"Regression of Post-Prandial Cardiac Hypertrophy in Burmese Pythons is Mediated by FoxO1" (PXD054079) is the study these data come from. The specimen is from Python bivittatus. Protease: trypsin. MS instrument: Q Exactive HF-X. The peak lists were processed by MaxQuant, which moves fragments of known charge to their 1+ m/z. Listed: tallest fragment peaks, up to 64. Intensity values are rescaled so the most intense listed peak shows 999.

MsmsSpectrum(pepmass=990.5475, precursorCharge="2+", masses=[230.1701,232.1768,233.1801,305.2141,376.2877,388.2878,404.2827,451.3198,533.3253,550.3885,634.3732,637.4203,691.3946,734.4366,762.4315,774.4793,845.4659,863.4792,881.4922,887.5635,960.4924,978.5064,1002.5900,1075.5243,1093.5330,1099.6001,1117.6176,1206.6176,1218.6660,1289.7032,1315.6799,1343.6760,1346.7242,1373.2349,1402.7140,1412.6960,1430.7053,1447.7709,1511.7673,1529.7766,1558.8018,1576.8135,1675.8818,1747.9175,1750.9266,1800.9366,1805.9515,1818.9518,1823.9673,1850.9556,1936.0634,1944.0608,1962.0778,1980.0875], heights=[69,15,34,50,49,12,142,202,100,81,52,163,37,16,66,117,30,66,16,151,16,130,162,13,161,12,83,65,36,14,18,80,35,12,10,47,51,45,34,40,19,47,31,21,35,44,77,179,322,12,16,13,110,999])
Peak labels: 1980.0875 (parent), 451.3198 (y1), 637.4203 (y3), 1002.5900 (y6), 1093.5330 (b8), 887.5635 (y5), 404.2827 (b1), 978.5064 (b7), 774.4793 (y4), 533.3253 (b2), 1117.6176 (y7), 550.3885 (y2), 1343.6760 (b10), 762.4315 (b5), 863.4792 (b6), 1206.6176 (b9), 634.3732 (b3), 1430.7053 (b11), 305.2141 (cleaved tag), 376.2877 (a1), 1576.8135 (y12), 1412.6960 (b11-H2O), 1447.7709 (y11), 1529.7766 (b12), 691.3946 (b4), 1218.6660 (y8), 1346.7242 (y10), 1511.7673 (b12-H2O), 845.4659 (b6-H2O), 1558.8018 (y12-H2O), 1315.6799 (a10), 960.4924 (b7-H2O), 734.4366 (a5), 1289.7032 (y9), 1075.5243 (b8-H2O), 1099.6001 (y7-H2O), 1402.7140 (a11)
Candidates:
1) [+304.2071]-VETGATN[+0.9840]DIHSVK[+304.2071], 99%
Elemental formula: C73[13C]14H144N18[15N]4O29
Mass error: -0.8 ppm
Explained intensity: 77%
Bonds covered: 12 of 12
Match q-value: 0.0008
Protein's organism: Python bivittatus
Precursor neutral mass: 1979.080 Da
Order not fixed by the main ion series: none